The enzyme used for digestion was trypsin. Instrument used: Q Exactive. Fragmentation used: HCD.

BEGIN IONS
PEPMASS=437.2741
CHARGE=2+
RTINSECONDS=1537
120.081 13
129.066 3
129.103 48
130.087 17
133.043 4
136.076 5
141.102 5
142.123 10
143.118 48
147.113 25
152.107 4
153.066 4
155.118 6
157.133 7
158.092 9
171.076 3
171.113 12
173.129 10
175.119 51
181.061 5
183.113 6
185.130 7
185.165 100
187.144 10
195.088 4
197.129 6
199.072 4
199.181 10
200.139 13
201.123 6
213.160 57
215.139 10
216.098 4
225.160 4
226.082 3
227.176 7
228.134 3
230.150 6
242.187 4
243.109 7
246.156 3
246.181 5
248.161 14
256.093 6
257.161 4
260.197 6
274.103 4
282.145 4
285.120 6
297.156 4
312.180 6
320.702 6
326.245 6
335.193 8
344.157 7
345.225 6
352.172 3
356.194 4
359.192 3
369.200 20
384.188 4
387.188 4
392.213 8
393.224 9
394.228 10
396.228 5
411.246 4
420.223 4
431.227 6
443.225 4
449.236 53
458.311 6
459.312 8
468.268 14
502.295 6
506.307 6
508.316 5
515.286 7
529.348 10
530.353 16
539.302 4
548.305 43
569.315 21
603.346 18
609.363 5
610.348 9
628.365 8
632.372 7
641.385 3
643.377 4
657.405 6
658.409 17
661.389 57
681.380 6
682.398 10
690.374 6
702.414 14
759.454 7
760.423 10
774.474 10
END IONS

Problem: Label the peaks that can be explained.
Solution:
ion	m/z
y1+ +K	147.11
y2+ +T	248.16
y3+ +S	335.19
y4+ +G	392.21
y5+ +G	449.24
y6+ +V	548.31
y7+ +L	661.39
y8+ +L	774.47
b2+ +VL	213.16
b3+ +L	326.25
y1-H2O+	129.10
y1-NH3+	130.09
y2-H2O+	230.15
y5-H2O+	431.23
y7-H2O+	643.38
a2+	185.17

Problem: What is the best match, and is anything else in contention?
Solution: VLLVGGSTK (99%)

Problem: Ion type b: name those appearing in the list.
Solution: b2 and b3.

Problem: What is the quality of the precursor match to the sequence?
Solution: The computed m/z is 437.2738; the error is therefore +0.6 ppm.